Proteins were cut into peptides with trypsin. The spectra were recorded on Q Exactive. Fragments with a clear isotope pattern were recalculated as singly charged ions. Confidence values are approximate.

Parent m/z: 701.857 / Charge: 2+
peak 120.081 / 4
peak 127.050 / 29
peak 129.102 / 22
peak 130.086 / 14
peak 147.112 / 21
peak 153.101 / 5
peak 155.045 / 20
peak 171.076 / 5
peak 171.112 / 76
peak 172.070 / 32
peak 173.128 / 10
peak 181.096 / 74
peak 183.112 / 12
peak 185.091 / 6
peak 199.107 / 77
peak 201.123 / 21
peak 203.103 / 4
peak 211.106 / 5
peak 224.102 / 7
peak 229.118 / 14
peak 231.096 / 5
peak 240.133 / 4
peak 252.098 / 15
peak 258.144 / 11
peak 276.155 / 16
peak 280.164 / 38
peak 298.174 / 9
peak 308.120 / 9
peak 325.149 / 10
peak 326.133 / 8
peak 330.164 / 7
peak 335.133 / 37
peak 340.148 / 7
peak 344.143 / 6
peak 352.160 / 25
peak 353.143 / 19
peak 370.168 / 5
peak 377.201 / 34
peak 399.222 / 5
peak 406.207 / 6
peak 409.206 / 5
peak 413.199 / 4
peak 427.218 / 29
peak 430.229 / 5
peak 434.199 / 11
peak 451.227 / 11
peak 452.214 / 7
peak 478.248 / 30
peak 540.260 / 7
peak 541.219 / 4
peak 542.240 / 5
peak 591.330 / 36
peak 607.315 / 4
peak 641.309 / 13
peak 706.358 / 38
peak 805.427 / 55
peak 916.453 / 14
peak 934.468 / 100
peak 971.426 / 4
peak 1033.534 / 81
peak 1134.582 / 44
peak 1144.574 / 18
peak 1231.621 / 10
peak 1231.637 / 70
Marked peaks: y1-H2O (129.102), y1-NH3 (130.086), y1 (147.112), b2-NH3 (155.045), PT-CO internal (171.112), b2 (172.070), TV-CO internal (173.128), PT-H2O internal (181.096), TV-H2O internal (183.112), TT-H2O internal (185.091), PT internal (199.107), TV internal (201.123), TT internal (203.103), VE-H2O internal (211.106), VE internal (229.118), TE internal (231.096), b3-NH3 (252.098), y2-H2O (258.144), y2 (276.155), PTV-H2O internal (280.164), PTV internal (298.174), EVD-H2O internal (326.133), TVE internal (330.164), EVD internal (344.143), b4-H2O (352.160), b4-NH3 (353.143), b4 (370.168), y3 (377.201), PTVE internal (427.218), b5-H2O (451.227), b5-NH3 (452.214), y4 (478.248), y5 (591.330), y11-H2O^2+ (607.315), PTVEVD internal (641.309), y6 (706.358), y7 (805.427), y8-H2O (916.453), y8 (934.468), y9 (1033.534), y10 (1134.582), y11 (1231.637)
Assignment: GNPTVEVDLTTEK
Estimated confidence: firm, 99%
Not ruled out: none close
Elemental formula: C59H99N15O24 | Calculated monoisotopic mass: 1401.6987 Da | Share of listed intensity explained: 85% | Bond coverage: 11 of 12 | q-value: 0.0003 | Observed mass: 1401.699 Da | Residues the ladder does not order: G1-N2